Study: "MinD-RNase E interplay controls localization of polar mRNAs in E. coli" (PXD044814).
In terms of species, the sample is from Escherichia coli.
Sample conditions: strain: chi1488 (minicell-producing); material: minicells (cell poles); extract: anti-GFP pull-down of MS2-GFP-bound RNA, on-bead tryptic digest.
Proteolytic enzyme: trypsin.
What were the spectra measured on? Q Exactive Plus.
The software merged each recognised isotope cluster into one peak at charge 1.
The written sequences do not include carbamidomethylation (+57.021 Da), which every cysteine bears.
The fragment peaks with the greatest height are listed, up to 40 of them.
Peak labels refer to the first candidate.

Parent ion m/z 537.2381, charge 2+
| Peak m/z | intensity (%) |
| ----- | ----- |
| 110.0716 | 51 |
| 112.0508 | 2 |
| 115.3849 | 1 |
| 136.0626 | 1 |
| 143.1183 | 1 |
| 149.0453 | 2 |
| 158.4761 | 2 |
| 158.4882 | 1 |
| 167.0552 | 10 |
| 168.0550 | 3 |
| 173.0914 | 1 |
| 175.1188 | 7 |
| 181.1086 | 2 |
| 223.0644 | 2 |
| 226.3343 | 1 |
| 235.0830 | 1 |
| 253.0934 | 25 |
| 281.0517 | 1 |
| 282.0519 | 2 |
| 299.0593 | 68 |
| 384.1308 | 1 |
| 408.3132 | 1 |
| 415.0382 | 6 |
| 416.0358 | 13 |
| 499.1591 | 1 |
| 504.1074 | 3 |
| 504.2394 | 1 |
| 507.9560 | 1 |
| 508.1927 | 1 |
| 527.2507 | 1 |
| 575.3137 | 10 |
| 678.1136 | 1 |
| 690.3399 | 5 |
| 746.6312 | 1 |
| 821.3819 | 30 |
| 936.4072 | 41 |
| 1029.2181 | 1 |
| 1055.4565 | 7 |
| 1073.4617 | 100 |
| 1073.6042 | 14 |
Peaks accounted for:
mz,ion
1073.4617,precursor
110.0716,immonium H
936.4072,y8
821.3819,y7
253.0934,b2
575.3137,y5
175.1188,y1
690.3399,y6
499.1591,b4
384.1308,b3
235.0830,b2-H2O
Putative IDs:
1. HDMDSLAER (prob. 0.99)
Mods: none | Molecular formula: C42H68N14O17S | Monoisotopic mass: 1072.4608 Da | Error: +0.8 ppm | Matched intensity: 64% | Backbone bonds with an ion: 5 of 8 | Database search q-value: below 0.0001 | Protein: DNA polymerase I (polA, P00582) | Residues: 456-464